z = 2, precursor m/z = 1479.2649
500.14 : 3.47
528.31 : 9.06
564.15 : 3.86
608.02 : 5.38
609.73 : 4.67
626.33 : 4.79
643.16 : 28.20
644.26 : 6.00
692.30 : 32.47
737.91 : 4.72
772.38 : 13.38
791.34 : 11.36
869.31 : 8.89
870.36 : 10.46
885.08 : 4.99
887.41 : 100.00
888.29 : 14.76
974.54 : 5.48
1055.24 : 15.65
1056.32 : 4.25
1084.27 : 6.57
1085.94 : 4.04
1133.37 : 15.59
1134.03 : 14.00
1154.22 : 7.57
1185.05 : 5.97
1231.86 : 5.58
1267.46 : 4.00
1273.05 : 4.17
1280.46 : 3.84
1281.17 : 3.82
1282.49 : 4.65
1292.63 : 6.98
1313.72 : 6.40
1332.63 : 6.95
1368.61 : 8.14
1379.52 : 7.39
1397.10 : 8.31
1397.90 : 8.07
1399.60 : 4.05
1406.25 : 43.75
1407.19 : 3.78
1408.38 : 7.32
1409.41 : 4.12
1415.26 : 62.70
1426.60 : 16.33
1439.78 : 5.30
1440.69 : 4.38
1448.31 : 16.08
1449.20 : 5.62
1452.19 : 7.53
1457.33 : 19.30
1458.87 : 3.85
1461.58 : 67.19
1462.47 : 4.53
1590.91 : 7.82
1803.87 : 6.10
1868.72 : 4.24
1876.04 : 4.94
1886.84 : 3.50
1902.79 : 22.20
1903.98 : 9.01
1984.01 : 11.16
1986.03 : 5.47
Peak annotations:
ion	m/z
y6	692.30
y7 +V	791.34
y9 +TY	1055.24
y11 +LV	1267.46
y12 +T	1368.61
y16	1886.84
y17 +P	1984.01
y24^2	1415.26
b4	528.31
b5 +D	643.16
b6 +E	772.38
b7 +D	887.41
b8 +S	974.54
b11 +PNK	1313.72
b12 +L	1426.60
b15 +YTL	1803.87
b16 +V	1902.79
b19^2 +TYV	1133.37
b5-NH3	626.33
b7-H2O	869.31
b7-NH3	870.36
b17-H2O	1986.03
b24-H2O^2	1397.10
a4	500.14
b24^2 or y24-H2O^2	1406.25
b5+i	644.26
b7+i	888.29
y9+i	1056.32
b16+i	1903.98
Call: KRNEDEDSPNKLYTLVTYVPVTTFK
ID confidence: very strong, 99%
Elemental formula: C133H209N33O43
Bond coverage: 15 of 24
Taxon: Homo sapiens
Observed mass: 2956.515 Da

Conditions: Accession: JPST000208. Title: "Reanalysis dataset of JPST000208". The sample was taken from Homo sapiens. Sample conditions: material: cultured cells; health: colorectal cancer; mixed cell lines: SW480 (non-metastatic) and SW620 (metastatic). Digest: trypsin. Measured on LTQ Orbitrap Velos. Expect fragment mass errors of up to 0.5 m/z.